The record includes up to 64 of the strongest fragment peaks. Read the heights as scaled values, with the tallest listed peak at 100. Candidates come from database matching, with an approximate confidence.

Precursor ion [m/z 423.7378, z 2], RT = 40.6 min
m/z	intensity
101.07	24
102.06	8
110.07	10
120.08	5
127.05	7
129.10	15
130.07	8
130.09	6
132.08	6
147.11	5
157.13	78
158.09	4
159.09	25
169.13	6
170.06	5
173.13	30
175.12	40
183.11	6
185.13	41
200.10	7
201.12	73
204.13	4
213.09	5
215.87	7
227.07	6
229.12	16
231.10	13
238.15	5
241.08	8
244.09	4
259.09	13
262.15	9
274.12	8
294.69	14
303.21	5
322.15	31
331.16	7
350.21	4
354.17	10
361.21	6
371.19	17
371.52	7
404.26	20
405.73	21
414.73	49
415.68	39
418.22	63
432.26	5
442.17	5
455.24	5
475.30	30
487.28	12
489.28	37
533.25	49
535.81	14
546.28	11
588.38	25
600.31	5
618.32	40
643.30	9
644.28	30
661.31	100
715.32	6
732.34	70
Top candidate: EELRATK [weak, 60%]; else other [weak, 40%]
Labelled peaks:
414.73  precursor-H2O++
475.30  y4
588.38  y5
129.10  y1-H2O
294.69  y5++
259.09  b2
231.10  a2
354.17  b3-H2O
241.08  b2-H2O
102.06  a1
130.09  y1-NH3
147.11  y1
238.15  y4++
350.21  y6-H2O++
Probably mixed in: LAQDGWR/2 at m/z 423.22, with y1 175.12, b2 185.13, y3 418.22, y4 533.25, y5 661.31, y6 732.34

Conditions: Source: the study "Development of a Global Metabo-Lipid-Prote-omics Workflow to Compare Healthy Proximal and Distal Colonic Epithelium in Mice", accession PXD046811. Sample: Mus musculus. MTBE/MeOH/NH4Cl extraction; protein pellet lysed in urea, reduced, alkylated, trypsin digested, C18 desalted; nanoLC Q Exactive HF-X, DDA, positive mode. Experimental condition: genotype: wild type; health: healthy. The digesting enzyme was trypsin. Instrument: Q Exactive HF-X, HCD.